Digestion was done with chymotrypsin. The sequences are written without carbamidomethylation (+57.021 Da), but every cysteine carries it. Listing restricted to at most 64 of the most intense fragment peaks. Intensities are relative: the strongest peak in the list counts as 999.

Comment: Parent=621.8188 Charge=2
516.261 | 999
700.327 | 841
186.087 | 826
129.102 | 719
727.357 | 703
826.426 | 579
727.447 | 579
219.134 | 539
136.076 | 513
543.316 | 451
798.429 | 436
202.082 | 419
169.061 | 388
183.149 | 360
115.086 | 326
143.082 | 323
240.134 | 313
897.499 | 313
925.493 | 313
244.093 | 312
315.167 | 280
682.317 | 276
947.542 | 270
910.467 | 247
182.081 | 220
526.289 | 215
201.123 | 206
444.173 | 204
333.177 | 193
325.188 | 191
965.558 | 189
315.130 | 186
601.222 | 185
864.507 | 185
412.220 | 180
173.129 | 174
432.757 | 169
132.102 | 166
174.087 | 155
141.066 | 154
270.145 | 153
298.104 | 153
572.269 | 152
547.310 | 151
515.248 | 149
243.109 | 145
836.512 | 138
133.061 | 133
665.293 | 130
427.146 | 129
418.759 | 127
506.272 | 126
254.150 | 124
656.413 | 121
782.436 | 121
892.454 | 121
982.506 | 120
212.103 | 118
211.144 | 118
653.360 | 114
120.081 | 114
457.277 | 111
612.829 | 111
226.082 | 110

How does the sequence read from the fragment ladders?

The precursor is at m/z 621.8188, its charge is 2+, and its neutral mass is 1241.623 Da.

The y ladder begins at 19.018 (water plus a proton) and is read from the C-terminus:
y1 132.102: +113.084 = L/I
y2 219.134: +87.032 = S
y3 333.177: +114.043 = N
y5 543.316: +210.139 = tentatively L/I + P, order unknown
Last y ion to whole peptide (MH+): 699.31 = a stretch of undetermined residues

b series, N-terminal residue first, counted from a proton (1.007):
b2 186.087: +185.080 = tentatively A + N, or G + Q, order unknown
b3 315.130: +129.043 = E
b4 444.173: +129.043 = E
b5 572.269: +128.096 = K
b6 700.327: +128.058 = Q
b8 910.467: +210.140 = tentatively L/I + P, order unknown
Whole peptide (MH+, less water) minus the last b ion: 314.15 = tentatively Q + W, order unknown

What the steps support is <gap 185.080>EEKQ<gap 210.140>NSL; they leave the rest open. L = Leu or Ile.

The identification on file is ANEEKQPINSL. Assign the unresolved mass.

- AN: calculated 185.080, observed 185.080
- PI: calculated 210.137, observed 210.140
Peptide mass: 1241.625 Da (calculated).

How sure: 99%
Annotated peaks: 132.102 = y1+, 169.061 = b2-NH3+, 186.087 = b2+, 201.123 = y2-H2O+, 219.134 = y2+, 298.104 = b3-NH3+, 315.130 = b3+, 315.167 = y3-H2O+, 325.188 = int(PIN), 333.177 = y3+, 412.220 = int(PINS), 427.146 = b4-NH3+, 444.173 = b4+, 515.248 = int(EEKQ), 526.289 = y5-NH3+, 543.316 = y5+, 572.269 = b5+, 653.360 = y6-H2O+, 682.317 = b6-H2O+, 700.327 = b6+, 782.436 = y7-NH3+, 892.454 = b8-H2O+, 910.467 = b8+